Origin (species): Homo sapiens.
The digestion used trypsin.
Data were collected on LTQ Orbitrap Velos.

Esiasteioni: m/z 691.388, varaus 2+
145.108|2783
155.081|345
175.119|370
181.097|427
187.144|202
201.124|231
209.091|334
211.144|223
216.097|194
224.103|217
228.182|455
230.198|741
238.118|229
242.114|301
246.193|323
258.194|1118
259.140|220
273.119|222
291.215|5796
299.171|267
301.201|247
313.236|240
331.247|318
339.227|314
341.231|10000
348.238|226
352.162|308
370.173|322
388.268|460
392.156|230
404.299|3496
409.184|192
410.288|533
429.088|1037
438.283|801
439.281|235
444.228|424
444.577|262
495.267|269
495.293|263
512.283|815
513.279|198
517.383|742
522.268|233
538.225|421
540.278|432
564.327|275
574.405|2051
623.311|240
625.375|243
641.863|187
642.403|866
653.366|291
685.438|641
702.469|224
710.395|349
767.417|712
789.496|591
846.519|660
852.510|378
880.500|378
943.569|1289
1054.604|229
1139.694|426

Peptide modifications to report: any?
Yes, specifically an iTRAQ 4-plex tag on the N-terminus, phosphorylation on T2 and an iTRAQ 4-plex tag on K10.

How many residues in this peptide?
Its length is 10 residues.

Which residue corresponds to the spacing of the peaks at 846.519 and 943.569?
Gap of 97.050 observed, consistent with residue mass 97.053 for proline (P).

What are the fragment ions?
145.108: whole tag; 155.081: int. PG; 216.097: int. SQ; 224.103: int. PGS-H2O; 230.198: a1; 242.114: int. PGS; 258.194: b1; 273.119: int. GSQ; 291.215: y1; 299.171: int. QGL; 341.231: b2-H3PO4; 370.173: int. PGSQ; 404.299: y2; 438.283: b3-H3PO4; 439.281: b3-H3PO4 13C; 517.383: y3; 540.278: int. PGSQGL; 574.405: y4; 642.403: precursor-H3PO4^2+; 685.438: y5-NH3; 702.469: y5; 710.395: b6-H3PO4; 767.417: b7-H3PO4; 789.496: y6; 846.519: y7; 880.500: b8-H3PO4; 943.569: y8

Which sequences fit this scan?
  (+144.10)-LT(+79.97)PGSQGLLK(+144.10) (99%)

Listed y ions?
y1, y2, y3, y4, y5, y6, y7 and y8.

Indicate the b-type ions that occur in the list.
b1.

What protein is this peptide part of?
Zinc finger protein with KRAB and SCAN domains 4 (ZKSCAN4, Q969J2), residues 213 to 222.